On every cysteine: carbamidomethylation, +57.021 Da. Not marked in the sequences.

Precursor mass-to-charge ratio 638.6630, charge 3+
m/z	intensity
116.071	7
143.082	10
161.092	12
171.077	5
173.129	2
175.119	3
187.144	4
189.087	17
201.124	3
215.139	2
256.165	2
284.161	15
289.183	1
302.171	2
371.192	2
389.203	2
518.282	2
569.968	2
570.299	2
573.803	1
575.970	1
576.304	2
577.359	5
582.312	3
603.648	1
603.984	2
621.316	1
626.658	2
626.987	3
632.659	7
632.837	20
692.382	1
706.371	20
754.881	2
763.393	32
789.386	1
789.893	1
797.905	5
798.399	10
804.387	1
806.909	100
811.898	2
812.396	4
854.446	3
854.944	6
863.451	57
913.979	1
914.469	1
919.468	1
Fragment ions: 175.119 is y1 | 577.359 is y4 | 289.183 is y4^2+ | 692.382 is y5 | 518.282 is y8^2+ | 582.312 is y9^2+ | 632.837 is y10^2+ | 706.371 is y11^2+ | 763.393 is y12^2+ | 806.909 is y13^2+ | 863.451 is y14^2+ | 575.970 is y14^3+ | 913.979 is y15^2+ | 189.087 is b2 | 302.171 is b3 | 389.203 is b4 | 573.803 is y9-NH3^2+ | 754.881 is y12-NH3^2+ | 797.905 is y13-H2O^2+ | 798.399 is y13-NH3^2+ | 854.446 is y14-H2O^2+ | 854.944 is y14-NH3^2+ | 171.077 is b2-H2O | 284.161 is b3-H2O | 371.192 is b4-H2O | 161.092 is a2 | 632.659 is precursor-H2O^3+ | 173.129 is LS-CO internal | 187.144 is TL-CO internal | 201.124 is LS internal | 215.139 is TL internal | 576.304 is y14^3+ 13C
Top candidate: STLSNFTQTLEDVFRR
P(correct): 99%
Lower-ranked matches: n/a
PTMs: none
Elemental formula: C83H132N24O28
Precursor error: +1.5 ppm
Bond coverage: 11 of 15
Measured neutral mass: 1912.967 Da

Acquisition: Experimental condition: run type: standard. For these spectra the fragmentation method was HCD. These are synthetic peptides, not a digest.